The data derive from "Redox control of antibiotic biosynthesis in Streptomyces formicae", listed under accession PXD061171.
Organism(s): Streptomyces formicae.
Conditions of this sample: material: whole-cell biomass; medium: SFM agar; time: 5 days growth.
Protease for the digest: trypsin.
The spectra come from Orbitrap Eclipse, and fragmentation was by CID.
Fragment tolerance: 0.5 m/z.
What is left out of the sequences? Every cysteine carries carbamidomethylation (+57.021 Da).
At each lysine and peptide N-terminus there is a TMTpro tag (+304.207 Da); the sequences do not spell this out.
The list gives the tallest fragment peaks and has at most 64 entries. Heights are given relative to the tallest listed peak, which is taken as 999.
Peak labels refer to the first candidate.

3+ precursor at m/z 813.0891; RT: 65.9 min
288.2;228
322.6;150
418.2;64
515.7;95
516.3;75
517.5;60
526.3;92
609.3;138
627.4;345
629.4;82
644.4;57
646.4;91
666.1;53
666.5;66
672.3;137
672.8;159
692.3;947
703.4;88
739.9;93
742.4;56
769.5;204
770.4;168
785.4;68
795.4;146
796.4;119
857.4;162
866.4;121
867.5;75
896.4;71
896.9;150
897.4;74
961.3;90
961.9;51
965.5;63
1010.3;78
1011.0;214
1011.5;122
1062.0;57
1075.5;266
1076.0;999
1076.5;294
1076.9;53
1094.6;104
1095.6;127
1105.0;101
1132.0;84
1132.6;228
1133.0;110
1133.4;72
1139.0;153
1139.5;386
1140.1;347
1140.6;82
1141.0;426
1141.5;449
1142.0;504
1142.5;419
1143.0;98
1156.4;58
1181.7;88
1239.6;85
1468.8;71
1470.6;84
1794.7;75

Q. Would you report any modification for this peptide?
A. The answer is no.

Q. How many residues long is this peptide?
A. A total of 19 residues.

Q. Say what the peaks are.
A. y2+ +IR at 288.2, y5+ +RAE at 644.4, y5++ at 322.6, y9++ at 515.7, y12++ +SPE at 672.3, y16++ at 896.9, y17++ +E at 961.3, y18++ +V at 1010.3, b1+ +L at 418.2, b3+ +VE at 646.4, b4+ +G at 703.4, b5+ +Y at 866.4, b6+ +V at 965.5, b7+ +E at 1094.6, b8+ +S at 1181.7, b11++ +PEA at 739.9, b14++ +EAD at 897.4, b16++ +RA at 1011.5, b17++ +E at 1076.0, b18++ +I at 1132.0, y5-NH3+ at 627.4, y6-NH3+ at 742.4, y11-NH3+ at 1239.6, b7-H2O+ at 1076.5, b12-H2O++ at 795.4, b5+ isotope at 867.5

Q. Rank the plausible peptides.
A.
- LVEGYVESPEAEADRAEIR (confidence 0.99)